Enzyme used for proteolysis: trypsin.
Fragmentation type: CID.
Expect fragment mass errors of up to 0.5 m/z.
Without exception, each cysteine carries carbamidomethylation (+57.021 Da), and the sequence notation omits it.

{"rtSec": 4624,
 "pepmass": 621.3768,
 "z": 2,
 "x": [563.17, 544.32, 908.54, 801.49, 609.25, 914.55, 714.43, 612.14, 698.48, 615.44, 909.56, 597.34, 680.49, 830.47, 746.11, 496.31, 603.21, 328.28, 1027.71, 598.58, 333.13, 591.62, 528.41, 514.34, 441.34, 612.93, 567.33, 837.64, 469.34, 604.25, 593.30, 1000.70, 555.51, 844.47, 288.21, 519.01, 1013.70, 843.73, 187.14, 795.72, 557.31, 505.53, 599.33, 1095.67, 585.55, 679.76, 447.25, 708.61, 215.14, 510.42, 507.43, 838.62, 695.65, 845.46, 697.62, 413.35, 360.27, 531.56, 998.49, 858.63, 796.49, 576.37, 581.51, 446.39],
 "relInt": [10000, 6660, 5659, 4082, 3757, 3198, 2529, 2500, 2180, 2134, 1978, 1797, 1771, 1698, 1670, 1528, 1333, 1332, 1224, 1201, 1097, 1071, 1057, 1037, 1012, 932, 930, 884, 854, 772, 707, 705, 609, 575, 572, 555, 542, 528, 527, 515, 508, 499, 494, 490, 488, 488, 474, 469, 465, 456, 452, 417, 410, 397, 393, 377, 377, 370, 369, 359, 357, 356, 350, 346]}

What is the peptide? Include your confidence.
TLILSVAPSNVK (0.99)

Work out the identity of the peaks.
360.27 is y(3), 447.25 is y(4), 544.32 is y(5), 615.44 is y(6), 714.43 is y(7), 801.49 is y(8), 914.55 is y(9), 1027.71 is y(10), 514.34 is y(10)^2+, 215.14 is b(2), 328.28 is b(3), 441.34 is b(4), 528.41 is b(5), 698.48 is b(7), 1095.67 is b(11), 597.34 is y(6)-H2O, 510.42 is b(5)-H2O, 680.49 is b(7)-H2O, 187.14 is a(2), 413.35 is a(4)

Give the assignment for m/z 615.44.
mz=615.44; ion=y(6); description=the last 6 residues (APSNVK), charge 1+

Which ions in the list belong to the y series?
y3, y4, y5, y6, y7, y8, y9 and y10.